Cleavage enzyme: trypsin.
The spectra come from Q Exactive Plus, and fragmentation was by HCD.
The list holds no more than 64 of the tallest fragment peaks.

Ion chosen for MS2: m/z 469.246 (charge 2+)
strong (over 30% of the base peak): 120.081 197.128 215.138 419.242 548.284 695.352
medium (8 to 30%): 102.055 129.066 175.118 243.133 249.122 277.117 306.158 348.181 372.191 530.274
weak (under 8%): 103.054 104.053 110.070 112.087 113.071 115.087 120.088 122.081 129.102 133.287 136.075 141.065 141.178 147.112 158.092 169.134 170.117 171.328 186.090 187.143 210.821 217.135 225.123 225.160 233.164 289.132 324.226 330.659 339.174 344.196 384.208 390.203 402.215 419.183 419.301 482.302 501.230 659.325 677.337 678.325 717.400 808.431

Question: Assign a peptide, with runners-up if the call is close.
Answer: EIFELMR [0.99]

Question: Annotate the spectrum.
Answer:
120.081	immonium F
695.352	y5
215.138	a2
419.242	y3
548.284	y4
175.118	y1
277.117	FE internal
306.158	y2
249.122	FE-CO internal
243.133	b2
530.274	y4-H2O
102.055	a1
348.181	y5++
372.191	b3-H2O
289.132	y2-NH3
225.123	b2-H2O
390.203	b3
678.325	y5-NH3
158.092	y1-NH3
339.174	y5-H2O++
402.215	y3-NH3
501.230	b4-H2O
677.337	y5-H2O
808.431	y6
104.053	immonium M
112.087	immonium R-NH3

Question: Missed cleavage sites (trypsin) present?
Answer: No missed sites.

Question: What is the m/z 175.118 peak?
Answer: At m/z 175.118 the ion is y1, which denotes the last residue (R), charge 1+.

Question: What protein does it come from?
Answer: Enoyl reductase (ER) domain-containing protein (AXG93_4321s1030, A0A176VPZ6), residues 402 to 408 (not unique: other genes encoding it, 3).